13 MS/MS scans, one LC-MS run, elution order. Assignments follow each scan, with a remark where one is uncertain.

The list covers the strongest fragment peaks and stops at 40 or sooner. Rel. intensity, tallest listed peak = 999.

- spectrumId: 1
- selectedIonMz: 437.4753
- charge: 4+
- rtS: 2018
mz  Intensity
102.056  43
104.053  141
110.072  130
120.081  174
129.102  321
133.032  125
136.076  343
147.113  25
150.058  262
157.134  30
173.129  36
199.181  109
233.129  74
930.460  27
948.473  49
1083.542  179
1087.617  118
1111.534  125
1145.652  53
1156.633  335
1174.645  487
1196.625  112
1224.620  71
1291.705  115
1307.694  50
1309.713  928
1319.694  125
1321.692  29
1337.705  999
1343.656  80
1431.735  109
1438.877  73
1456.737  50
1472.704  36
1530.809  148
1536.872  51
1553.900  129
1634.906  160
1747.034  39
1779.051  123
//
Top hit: IIGGREARPHSYPYM
How sure: 0.90
Precursor mass error: +2.8 ppm; Matched intensity: 61%; Bonds covered: 4 of 14; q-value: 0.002; From protein: Cathepsin G (Ctsg, P28293); Species: Mus musculus; Measured neutral mass: 1745.872 Da
Peak identities: 1337.71 b12+, 1309.71 a12+, 1174.65 b11+, 136.08 Imm-Y, 1156.63 b11-H2O+, 150.06 y1+, 104.05 Imm-M, 110.07 Imm-H, 1319.69 b12-H2O+, 1087.62 b10+, 199.18 a2+, 102.06 Imm-E

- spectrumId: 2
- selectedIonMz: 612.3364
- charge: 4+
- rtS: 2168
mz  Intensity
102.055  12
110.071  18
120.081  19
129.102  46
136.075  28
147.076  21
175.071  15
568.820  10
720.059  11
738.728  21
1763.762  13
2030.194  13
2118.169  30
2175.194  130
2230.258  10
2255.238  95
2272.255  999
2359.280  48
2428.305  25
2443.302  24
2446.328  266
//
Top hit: SSPGGAYVTRSSAVRLRSSVPGVR
How sure: 0.60
Measured neutral mass: 2445.316 Da
Peak identities: 2272.26 y22+, 2175.19 y21+, 2255.24 y22-NH3+, 2359.28 y23+, 2118.17 y20+, 136.08 Imm-Y, 147.08 a2+, 175.07 b2+, 568.82 y22++++

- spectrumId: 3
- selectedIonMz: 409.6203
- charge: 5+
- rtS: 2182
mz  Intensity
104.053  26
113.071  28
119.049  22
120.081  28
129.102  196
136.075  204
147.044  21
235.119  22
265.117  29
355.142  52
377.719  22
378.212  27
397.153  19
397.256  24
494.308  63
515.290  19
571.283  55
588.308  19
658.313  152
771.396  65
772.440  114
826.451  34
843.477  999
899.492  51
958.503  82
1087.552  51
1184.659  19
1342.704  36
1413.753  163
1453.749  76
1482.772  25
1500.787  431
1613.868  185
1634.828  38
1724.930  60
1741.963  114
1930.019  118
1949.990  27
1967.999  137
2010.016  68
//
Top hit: NGMKLSGREIDVRIDRNA
How sure: 0.90
Precursor mass error: +0.4 ppm; Matched intensity: 58%; Bonds covered: 8 of 17; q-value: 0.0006; From protein: Heterogeneous nuclear ribonucleoprotein M (Hnrnpm, Q9D0E1); Species: Mus musculus; Measured neutral mass: 2043.065 Da
Peak identities: 843.48 y7+, 1500.79 y13+, 1613.87 y14+, 1413.75 y12+, 1930.02 y17+, 1741.96 y15+, 958.50 y8+, 1724.93 y15-NH3+, 571.28 y5-NH3+, 104.05 Imm-M, 1482.77 y13-H2O+, 588.31 y5+

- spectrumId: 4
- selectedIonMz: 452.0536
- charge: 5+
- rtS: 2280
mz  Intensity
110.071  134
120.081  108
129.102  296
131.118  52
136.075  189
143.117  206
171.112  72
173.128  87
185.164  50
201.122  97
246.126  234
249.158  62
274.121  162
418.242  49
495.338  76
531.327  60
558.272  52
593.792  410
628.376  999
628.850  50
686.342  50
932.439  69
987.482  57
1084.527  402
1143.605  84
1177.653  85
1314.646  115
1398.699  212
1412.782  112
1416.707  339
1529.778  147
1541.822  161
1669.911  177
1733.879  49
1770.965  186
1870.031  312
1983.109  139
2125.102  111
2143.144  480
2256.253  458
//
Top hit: IC[+57.0215]IVTKEGIREETVPLRKD
How sure: 0.99
Precursor mass error: +0.4 ppm; Matched intensity: 50%; Bonds covered: 10 of 18; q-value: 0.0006; From protein: Proteasome subunit beta type-1 (Psmb1, O09061); Species: Mus musculus; Measured neutral mass: 2255.232 Da
Peak identities: 628.38 y5+, 2143.14 y18+, 1870.03 y16+, 246.13 a2+, 143.12 int(GI-CO), 1770.97 y15+, 1669.91 y14+, 274.12 b2+, 1541.82 y13+, 1983.11 y17+, 1412.78 y12+, 201.12 int(VT), 173.13 int(VT-CO), 495.34 int(PLRK), 171.11 int(GI), 531.33 y4+, 418.24 y3+

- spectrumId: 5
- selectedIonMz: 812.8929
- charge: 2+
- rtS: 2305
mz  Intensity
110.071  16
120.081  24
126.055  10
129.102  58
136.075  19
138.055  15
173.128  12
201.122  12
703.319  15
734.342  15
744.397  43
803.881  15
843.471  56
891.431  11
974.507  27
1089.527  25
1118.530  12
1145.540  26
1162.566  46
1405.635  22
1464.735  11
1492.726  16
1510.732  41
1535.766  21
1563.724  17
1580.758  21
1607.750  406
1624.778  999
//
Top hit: TVFDRDNNRVGFAN
How sure: 0.90
Precursor mass error: -2.5 ppm; Matched intensity: 60%; Bonds covered: 5 of 13; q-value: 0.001; From protein: Cathepsin D (Ctsd, P18242); Species: Mus musculus; Measured neutral mass: 1623.771 Da
Peak identities: 1624.78 prec+, 1162.57 y10+, 1145.54 y10-NH3+, 120.08 Imm-F, 1492.73 b13+, 803.88 prec-H2O++, 734.34 b6+, 173.13 a2+, 1118.53 b9+, 201.12 b2+, 891.43 y8+, 1464.74 a13+

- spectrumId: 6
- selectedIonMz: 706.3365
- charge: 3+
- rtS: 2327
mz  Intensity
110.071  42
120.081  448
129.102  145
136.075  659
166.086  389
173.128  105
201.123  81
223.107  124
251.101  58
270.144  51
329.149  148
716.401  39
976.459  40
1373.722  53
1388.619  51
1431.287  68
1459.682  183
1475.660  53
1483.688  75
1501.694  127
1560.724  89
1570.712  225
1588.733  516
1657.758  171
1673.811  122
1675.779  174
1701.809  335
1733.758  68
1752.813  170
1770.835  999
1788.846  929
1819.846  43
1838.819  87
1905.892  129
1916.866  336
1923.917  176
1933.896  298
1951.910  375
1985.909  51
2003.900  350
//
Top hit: LSSYQTNKERHDELSYF
How sure: 0.90
Precursor mass error: +0.7 ppm; Matched intensity: 82%; Bonds covered: 7 of 16; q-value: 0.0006; From protein: Cystatin-B (Cstb, Q62426); Species: Mus musculus; Measured neutral mass: 2115.988 Da
Peak identities: 1770.84 b15-H2O+, 1788.85 b15+, 136.08 Imm-Y, 1588.73 b13+, 120.08 Imm-F, 166.09 y1+, 1951.91 b16+, 2003.90 y16+, 1916.87 y15+, 1701.81 b14+, 1933.90 b16-H2O+, 1570.71 b13-H2O+, 1459.68 b12+, 1923.92 a16+, 329.15 y2+, 223.11 int(SY-CO), 1673.81 a14+, 173.13 a2+, 201.12 b2+, 251.10 int(SY), 1985.91 y16-H2O+, 270.14 b3-H2O+, 110.07 Imm-H, 976.46 b16++

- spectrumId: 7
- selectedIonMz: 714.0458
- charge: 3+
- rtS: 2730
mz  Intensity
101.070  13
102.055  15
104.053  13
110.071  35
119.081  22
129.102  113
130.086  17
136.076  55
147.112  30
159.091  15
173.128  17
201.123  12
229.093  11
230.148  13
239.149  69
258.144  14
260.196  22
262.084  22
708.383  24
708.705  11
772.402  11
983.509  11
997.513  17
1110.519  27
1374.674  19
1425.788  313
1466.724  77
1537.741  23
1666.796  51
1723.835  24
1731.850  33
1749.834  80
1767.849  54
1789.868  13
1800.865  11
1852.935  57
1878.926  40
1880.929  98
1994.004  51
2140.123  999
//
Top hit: VRWFHRDLSGPDAETLLK
How sure: 0.90
Precursor mass error: -3.2 ppm; Matched intensity: 72%; Bonds covered: 6 of 17; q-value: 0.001; From protein: Tyrosine-protein phosphatase non-receptor type 6 (Ptpn6, P29351); Species: Mus musculus; Measured neutral mass: 2139.116 Da
Peak identities: 2140.12 prec+, 129.10 y1-H2O+, 1880.93 b16+, 1749.83 b15-H2O+, 1466.72 b12+, 239.15 b2-NH3+, 1852.94 a16+, 1767.85 b15+, 1666.80 b14+, 1994.00 b17+, 110.07 Imm-H, 147.11 y1+, 260.20 y2+, 997.51 b7+, 130.09 y1-NH3+, 159.09 Imm-W, 102.06 Imm-E, 258.14 int(LSG), 772.40 y7-NH3+

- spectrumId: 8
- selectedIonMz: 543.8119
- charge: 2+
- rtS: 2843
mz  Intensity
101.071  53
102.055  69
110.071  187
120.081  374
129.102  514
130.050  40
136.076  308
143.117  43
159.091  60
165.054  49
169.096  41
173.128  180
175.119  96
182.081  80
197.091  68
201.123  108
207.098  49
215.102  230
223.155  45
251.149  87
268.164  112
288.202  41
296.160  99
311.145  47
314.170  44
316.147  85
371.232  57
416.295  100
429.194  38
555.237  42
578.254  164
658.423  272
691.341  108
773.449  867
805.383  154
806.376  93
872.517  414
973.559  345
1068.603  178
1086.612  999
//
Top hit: [+42.0106]-ATVDLEKLR
How sure: 0.99
Precursor mass error: +1.1 ppm; Matched intensity: 54%; Bonds covered: 7 of 8; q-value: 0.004; From protein: ATP-dependent 6-phosphofructokinase, liver type (Pfkl, P12382); Species: Mus musculus; Measured neutral mass: 1085.609 Da
Peak identities: 1086.61 prec+, 773.45 y6+, 872.52 y7+, 973.56 y8+, 658.42 y5+, 215.10 b2+, 416.30 y3+, 296.16 b3-H2O+, 175.12 y1+, 316.15 int(TVD), 102.06 Imm-E, 197.09 b2-H2O+, 314.17 b3+, 288.20 y2+, 429.19 b4+

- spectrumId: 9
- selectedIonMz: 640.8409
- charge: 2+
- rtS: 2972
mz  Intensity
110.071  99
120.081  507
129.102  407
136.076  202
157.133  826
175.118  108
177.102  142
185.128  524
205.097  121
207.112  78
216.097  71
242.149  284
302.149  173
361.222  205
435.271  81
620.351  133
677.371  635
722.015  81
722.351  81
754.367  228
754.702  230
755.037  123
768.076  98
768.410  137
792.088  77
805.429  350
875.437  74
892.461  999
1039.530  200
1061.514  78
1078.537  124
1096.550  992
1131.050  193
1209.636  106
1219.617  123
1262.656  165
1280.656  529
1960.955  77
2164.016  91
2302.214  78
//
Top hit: AIGFSQGGQFLR
How sure: 0.99
Precursor mass error: -0.1 ppm; Matched intensity: 64%; Bonds covered: 9 of 11; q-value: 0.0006; From protein: Palmitoyl-protein thioesterase 1 (Ppt1, O88531); Species: Mus musculus; Measured neutral mass: 1279.667 Da
Peak identities: 892.46 y8+, 1096.55 y10+, 157.13 a2+, 677.37 y6+, 185.13 b2+, 120.08 Imm-F, 805.43 y7+, 242.15 b3+, 1039.53 y9+, 177.10 int(GF-CO), 620.35 y5+, 1078.54 y10-H2O+, 205.10 int(GF), 175.12 y1+, 1209.64 y11+, 435.27 y3+, 875.44 y8-NH3+, 216.10 int(SQ)

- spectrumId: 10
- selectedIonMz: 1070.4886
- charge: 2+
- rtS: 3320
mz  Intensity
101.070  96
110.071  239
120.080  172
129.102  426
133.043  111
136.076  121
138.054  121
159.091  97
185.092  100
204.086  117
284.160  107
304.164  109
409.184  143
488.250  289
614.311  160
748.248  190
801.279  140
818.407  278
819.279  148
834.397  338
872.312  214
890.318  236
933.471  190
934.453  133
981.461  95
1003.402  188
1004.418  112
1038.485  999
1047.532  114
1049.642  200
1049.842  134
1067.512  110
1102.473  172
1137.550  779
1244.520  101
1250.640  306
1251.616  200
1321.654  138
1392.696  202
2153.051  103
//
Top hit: ADGTC[+57.0215]QDAAIVGYKDSPSVW
How sure: 0.90
Precursor mass error: +2.2 ppm; Matched intensity: 62%; Bonds covered: 9 of 19; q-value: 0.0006; From protein: Profilin-1 (Pfn1, P62962); Species: Mus musculus; Measured neutral mass: 2138.963 Da
Peak identities: 1038.49 y9+, 1137.55 y10+, 1250.64 y11+, 488.25 y4+, 818.41 y7+, 890.32 b9+, 872.31 b9-H2O+, 1392.70 y13+, 748.25 b7+, 1003.40 b10+, 1102.47 b11+, 819.28 b8+, 801.28 b8-H2O+, 1321.65 y12+, 136.08 Imm-Y, 133.04 Imm-C(cam), 304.16 y2+, 284.16 int(PSV), 185.09 int(SP), 159.09 Imm-W, 101.07 Imm-Q, 981.46 y8+

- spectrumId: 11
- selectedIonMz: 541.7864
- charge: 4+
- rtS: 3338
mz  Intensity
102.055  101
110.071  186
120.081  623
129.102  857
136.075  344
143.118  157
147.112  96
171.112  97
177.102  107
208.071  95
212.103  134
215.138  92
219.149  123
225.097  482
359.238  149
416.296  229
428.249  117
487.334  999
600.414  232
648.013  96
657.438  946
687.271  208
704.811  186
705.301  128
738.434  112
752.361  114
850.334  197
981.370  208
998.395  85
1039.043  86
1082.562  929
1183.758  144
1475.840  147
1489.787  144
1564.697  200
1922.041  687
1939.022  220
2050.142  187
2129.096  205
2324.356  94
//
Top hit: SHGFEEYMKELGVGLALRK
How sure: 0.99
Precursor mass error: +0.8 ppm; Matched intensity: 72%; Bonds covered: 11 of 18; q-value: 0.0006; From protein: Fatty acid-binding protein 5 (Fabp5, Q05816); Species: Mus musculus; Measured neutral mass: 2163.116 Da
Peak identities: 487.33 y4+, 657.44 y6+, 1082.56 prec++, 129.10 y1-H2O+, 120.08 Imm-F, 225.10 b2+, 136.08 Imm-Y, 600.41 y5+, 416.30 y3+, 687.27 b6+, 981.37 b8+, 1564.70 b14+, 850.33 b7+, 110.07 Imm-H, 704.81 b12++, 143.12 int(LG-CO), 1183.76 y11+, 428.25 int(KELG), 102.06 Imm-E, 171.11 int(LG), 147.11 y1+, 1039.04 y18++

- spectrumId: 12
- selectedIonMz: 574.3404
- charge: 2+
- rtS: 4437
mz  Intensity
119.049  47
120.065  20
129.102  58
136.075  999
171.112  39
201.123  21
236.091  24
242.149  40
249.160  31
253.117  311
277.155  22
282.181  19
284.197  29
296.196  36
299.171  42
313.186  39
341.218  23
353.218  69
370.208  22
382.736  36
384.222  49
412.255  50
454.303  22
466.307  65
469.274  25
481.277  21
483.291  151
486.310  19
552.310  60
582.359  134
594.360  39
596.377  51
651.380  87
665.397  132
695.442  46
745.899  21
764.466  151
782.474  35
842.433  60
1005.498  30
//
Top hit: VAIQAVLSLYA
How sure: 0.99
Precursor mass error: +1.2 ppm; Matched intensity: 69%; Bonds covered: 8 of 10; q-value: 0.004; Measured neutral mass: 1146.666 Da
Peak identities: 136.08 Imm-Y, 253.12 y2+, 483.29 b5+, 764.47 b8-H2O+, 582.36 b6+, 412.26 b4+, 384.22 int(AIQA), 695.44 b7+, 299.17 int(QAV), 242.15 int(IQ), 313.19 int(AIQ), 171.11 b2+, 782.47 b8+, 249.16 int(LY-CO), 284.20 b3+, 277.16 int(LY), 201.12 int(LS)

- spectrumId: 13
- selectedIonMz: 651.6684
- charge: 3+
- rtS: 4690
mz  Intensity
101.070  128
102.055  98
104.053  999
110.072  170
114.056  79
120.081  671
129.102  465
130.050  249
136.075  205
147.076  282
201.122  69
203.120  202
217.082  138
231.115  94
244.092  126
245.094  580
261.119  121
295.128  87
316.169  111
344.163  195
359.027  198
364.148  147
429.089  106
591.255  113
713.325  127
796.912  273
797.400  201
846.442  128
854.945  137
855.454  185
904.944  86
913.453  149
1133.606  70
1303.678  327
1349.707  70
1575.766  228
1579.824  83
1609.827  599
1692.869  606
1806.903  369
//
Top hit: [+42.0106]-AMVSEFLKQARFLENQ
How sure: 0.90
Precursor mass error: +0.4 ppm; Matched intensity: 75%; Bonds covered: 7 of 15; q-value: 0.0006; From protein: Annexin A1 (Anxa1, P10107); Species: Mus musculus; Measured neutral mass: 1951.983 Da
Peak identities: 104.05 Imm-M, 120.08 Imm-F, 1692.87 b14+, 1609.83 y13+, 245.09 b2+, 1806.90 b15+, 1303.68 b11+, 147.08 y1+, 796.91 y13-NH3++, 130.05 y1-NH3+, 203.12 int(MV-CO), 344.16 b3+, 855.45 y14++ 13C, 364.15 int(SEF), 217.08 int(SE), 854.95 y14++, 846.44 y14-NH3++, 101.07 Imm-Q, 244.09 y2-NH3+, 261.12 y2+, 316.17 a3+, 102.06 Imm-E, 231.12 int(MV), 114.06 b1+, 1133.61 y9+

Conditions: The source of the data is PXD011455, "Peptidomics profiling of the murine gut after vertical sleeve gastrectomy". Sample origin: Mus musculus. The study asks whether raised plasma GLP-1 and PYY after bariatric surgery come from changes in gut hormone production. Peptides were profiled in stomach, intestinal regions and pancreas of mice after vertical sleeve gastrectomy or sham surgery. Recorded for this sample: extract: 80% acetonitrile supernatant, HLB solid phase extraction, reduced and alkylated peptides. The workflow contained no protease digestion step. The peptides were measured on Q Exactive.